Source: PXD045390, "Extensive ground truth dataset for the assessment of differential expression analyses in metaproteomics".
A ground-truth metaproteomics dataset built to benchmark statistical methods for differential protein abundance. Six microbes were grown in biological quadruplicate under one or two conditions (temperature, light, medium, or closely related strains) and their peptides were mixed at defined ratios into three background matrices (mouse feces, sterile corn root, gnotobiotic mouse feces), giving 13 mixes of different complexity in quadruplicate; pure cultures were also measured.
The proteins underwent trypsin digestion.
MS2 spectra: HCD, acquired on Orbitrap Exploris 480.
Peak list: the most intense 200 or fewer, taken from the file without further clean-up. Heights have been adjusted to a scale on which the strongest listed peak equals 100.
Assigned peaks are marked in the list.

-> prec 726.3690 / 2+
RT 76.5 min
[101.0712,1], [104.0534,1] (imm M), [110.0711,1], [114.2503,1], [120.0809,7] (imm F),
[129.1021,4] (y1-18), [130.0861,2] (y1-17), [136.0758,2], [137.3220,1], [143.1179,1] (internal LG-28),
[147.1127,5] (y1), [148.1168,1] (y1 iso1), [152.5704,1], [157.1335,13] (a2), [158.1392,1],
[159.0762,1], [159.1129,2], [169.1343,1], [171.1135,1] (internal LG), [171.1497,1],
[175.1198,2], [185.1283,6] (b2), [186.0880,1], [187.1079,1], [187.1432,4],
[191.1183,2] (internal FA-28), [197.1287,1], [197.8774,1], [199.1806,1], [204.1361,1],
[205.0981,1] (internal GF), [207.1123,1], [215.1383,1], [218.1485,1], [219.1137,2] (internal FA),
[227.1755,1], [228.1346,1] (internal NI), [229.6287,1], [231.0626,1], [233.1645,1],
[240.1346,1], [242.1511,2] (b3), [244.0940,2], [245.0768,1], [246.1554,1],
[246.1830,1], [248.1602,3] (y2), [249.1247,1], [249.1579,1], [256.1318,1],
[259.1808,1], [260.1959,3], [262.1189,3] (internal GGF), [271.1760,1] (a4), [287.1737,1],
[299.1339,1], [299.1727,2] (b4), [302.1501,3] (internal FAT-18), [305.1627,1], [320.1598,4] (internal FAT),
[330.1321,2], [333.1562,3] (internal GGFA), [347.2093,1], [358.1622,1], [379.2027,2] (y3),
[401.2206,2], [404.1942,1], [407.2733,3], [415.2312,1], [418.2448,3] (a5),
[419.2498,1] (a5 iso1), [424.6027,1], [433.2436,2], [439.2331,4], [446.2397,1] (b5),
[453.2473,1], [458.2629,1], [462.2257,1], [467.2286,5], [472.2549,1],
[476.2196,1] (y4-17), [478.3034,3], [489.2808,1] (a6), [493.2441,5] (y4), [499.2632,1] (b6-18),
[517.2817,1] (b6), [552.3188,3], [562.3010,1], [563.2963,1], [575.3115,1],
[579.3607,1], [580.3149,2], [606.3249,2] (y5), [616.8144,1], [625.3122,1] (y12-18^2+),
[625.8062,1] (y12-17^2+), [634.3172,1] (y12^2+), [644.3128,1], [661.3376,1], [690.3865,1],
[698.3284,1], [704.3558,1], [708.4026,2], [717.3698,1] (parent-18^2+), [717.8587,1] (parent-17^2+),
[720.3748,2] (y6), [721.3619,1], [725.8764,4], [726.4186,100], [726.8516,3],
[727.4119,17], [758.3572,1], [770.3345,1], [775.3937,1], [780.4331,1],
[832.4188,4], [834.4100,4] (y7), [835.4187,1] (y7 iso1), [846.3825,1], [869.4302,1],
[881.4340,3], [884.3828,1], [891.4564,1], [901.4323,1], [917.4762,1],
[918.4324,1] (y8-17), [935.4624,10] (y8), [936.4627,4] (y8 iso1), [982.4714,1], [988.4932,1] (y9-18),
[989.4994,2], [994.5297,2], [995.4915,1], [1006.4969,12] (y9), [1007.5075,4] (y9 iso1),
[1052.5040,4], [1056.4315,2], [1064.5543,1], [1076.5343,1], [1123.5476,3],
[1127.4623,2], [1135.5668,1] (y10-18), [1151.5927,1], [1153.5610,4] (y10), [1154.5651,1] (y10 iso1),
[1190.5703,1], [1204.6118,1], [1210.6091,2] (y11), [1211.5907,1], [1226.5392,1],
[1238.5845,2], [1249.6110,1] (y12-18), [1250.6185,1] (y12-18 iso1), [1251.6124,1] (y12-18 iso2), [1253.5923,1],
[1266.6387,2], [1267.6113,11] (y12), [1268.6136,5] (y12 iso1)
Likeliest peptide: ALGGFATNNINMTK (prob. 99%)
PTMs: none
Molecular formula: C62H102N18O20S
Precursor mass error: -0.3 ppm
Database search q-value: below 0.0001
Order not fixed by the main ion series: A1-L2